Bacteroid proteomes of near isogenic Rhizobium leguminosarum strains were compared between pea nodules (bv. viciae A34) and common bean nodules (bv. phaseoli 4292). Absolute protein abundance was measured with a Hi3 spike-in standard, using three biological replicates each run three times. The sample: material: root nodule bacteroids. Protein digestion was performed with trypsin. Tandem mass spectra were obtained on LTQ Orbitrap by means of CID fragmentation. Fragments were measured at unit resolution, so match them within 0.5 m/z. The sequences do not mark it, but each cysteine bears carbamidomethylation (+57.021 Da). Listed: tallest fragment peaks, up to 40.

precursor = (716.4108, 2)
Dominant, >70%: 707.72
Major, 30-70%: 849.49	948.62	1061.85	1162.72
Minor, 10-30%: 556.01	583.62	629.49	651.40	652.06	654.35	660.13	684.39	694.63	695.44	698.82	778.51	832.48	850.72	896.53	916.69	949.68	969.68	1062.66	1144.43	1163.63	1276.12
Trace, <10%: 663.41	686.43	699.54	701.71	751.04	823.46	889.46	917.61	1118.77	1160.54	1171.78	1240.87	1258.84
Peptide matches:
  LRTIVAPAFSNSR (99%)
Modified residues: none; Chemical formula: C63H106N20O18; Calculated monoisotopic mass: 1430.7994 Da; Precursor mass error: +5.3 ppm; Order not shown by the fragments: P7-F9, S10-S12
Ion assignments:
b5	583.62
b12 2+	629.49
y12 2+	660.13
y6-H2O	663.41
precursor-H2O 2+	707.72
y7	778.51
y8-NH3	832.48
y8	849.49
y9	948.62
y9 isotope	949.68
b9	969.68
y10	1061.85
y10 isotope	1062.66
y11	1162.72
y11 isotope	1163.63
b12-NH3	1240.87